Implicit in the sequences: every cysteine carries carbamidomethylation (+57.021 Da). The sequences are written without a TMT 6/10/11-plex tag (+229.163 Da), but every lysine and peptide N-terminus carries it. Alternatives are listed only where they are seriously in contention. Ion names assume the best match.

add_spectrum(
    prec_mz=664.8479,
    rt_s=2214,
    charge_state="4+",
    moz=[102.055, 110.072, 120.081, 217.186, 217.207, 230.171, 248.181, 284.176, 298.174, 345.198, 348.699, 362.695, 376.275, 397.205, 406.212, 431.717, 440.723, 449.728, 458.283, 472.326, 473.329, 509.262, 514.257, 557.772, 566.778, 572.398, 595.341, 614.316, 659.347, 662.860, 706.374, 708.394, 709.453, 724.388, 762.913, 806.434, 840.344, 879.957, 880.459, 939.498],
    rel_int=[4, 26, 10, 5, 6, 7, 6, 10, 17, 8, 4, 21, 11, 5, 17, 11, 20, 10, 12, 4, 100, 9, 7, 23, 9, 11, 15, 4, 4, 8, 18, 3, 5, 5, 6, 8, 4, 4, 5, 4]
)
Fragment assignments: y2 (473.329), Imm-H (110.072), b8-H2O++ (557.772), b4++ (362.695), b6-H2O++ (440.723), y11++ (706.374), b5++ (406.212), b3++ (298.174), b3 (595.341), b2 (458.283), y1 (376.275), y3 (572.398), b6++ (449.728), Imm-F (120.081), b8++ (566.778), b1 (345.198), y13++ (806.434), y10++ (662.860), b7-H2O++ (514.257), whole tag (230.171), y12++ (762.913), b5-H2O++ (397.205), b4 (724.388), y4 (709.453), Imm-E (102.055), b9-H2O++ (614.316)
Top hit: DLHESSFSLSGSQIDDHVPK
Conf.: 99%
Error: +3.0 ppm | Bonds covered: 14 of 19 | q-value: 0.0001 | Protein match: Dihydropyrimidinase-related protein 5 (Dpysl5, Q9JHU0) | Location: 527-546 | Taxon: Rattus norvegicus | Neutral mass: 2655.362 Da | Order taken from the database: G11-D16

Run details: Species: Rattus norvegicus. Sample conditions: material: adenohypophysis; multiplexed conditions: negative control and GnRH (gonadorelin) treated. Enzyme: trypsin. Acquired on Q Exactive HF with HCD.